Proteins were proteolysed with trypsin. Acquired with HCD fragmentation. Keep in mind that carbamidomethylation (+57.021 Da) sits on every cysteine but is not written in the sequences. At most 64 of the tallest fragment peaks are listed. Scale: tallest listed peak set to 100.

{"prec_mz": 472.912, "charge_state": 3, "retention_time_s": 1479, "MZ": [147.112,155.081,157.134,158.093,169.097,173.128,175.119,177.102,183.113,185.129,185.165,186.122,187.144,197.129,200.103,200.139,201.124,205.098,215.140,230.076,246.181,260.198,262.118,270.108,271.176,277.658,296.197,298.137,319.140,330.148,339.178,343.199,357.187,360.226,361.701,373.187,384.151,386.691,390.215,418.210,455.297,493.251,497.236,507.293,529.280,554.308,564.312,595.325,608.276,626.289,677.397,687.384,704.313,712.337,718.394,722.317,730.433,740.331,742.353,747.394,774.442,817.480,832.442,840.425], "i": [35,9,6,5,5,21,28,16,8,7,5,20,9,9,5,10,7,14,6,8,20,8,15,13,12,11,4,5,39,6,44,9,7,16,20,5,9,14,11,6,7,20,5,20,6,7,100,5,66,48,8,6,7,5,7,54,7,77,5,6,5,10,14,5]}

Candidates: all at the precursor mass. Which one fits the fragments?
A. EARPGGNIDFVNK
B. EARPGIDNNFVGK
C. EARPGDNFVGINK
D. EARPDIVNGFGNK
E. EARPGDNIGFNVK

Candidate E, EARPGDNIGFNVK.

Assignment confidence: 0.99
Labelled peaks:
y1: 147.112
internal PG: 155.081
internal GF-CO: 177.102
internal GF: 205.098
internal DN: 230.076
y2: 246.181
internal FN: 262.118
internal PGD: 270.108
internal GFN: 319.140
b3-H2O: 339.178
y3-NH3: 343.199
b3: 357.187
y3: 360.226
internal PGDN: 384.151
b8-H2O++: 418.210
b5-H2O: 493.251
internal PGDNI: 497.236
y4: 507.293
y5: 564.312
b6-H2O: 608.276
b6: 626.289
y6: 677.397
a7: 712.337
b7-H2O: 722.317
b7: 740.331